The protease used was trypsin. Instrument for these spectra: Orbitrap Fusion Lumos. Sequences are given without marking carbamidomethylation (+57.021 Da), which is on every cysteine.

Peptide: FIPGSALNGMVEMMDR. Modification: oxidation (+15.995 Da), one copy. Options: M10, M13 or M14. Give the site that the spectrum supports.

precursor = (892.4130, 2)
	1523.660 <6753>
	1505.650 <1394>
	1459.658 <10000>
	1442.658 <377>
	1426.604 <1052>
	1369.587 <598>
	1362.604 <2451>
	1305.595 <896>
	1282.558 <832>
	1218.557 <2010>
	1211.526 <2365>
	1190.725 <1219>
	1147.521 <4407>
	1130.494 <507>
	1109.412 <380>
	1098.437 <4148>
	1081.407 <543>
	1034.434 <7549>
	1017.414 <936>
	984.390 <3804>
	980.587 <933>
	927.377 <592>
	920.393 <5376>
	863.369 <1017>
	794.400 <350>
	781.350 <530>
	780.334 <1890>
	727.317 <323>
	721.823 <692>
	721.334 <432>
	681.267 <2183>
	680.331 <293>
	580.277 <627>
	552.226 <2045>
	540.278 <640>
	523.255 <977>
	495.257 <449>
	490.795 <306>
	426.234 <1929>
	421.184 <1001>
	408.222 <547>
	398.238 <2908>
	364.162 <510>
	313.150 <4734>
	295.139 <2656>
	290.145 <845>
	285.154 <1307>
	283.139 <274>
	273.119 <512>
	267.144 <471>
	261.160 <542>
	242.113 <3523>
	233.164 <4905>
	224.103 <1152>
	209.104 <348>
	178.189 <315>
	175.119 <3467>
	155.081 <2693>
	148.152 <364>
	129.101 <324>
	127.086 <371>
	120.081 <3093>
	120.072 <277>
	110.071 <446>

The modified site is M10, giving FIPGSALNGM[Oxidation]VEMMDR. The observation of y(4) at 552.226, y(5) at 681.267 and y(6) at 780.334 is consistent with M10 and inconsistent with M13. The assignment to M10 agrees with y(4) at 552.226, y(5) at 681.267 and y(6) at 780.334, while the assignment to M14 does not.

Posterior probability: 0.99
Marked peaks:
- F immonium, 120.081
- y(1), 175.119
- PGS-H2O internal, 224.103
- a(2), 233.164
- PGS internal, 242.113
- b(2), 261.160
- y(2)-NH3, 273.119
- LNG internal, 285.154
- y(2), 290.145
- PGSA internal, 313.150
- y(3), 421.184
- PGSAL internal, 426.234
- PGSALN internal, 540.278
- y(4), 552.226
- y(5), 681.267
- y(6), 780.334
- y(7)-CH4SO, 863.369
- y(8)-CH4SO, 920.393
- y(7), 927.377
- y(8), 984.390
- y(9)-CH4SO, 1034.434
- y(9)-NH3, 1081.407
- y(9), 1098.437
- y(10)-CH4SO, 1147.521
- y(10), 1211.526
- y(11)-CH4SO, 1218.557
- y(11), 1282.558
- y(12)-CH4SO, 1305.595
- y(13)-CH4SO, 1362.604
- y(12), 1369.587
- y(13), 1426.604
- y(14)-CH4SO, 1459.658
- y(14)-H2O, 1505.650
- y(14), 1523.660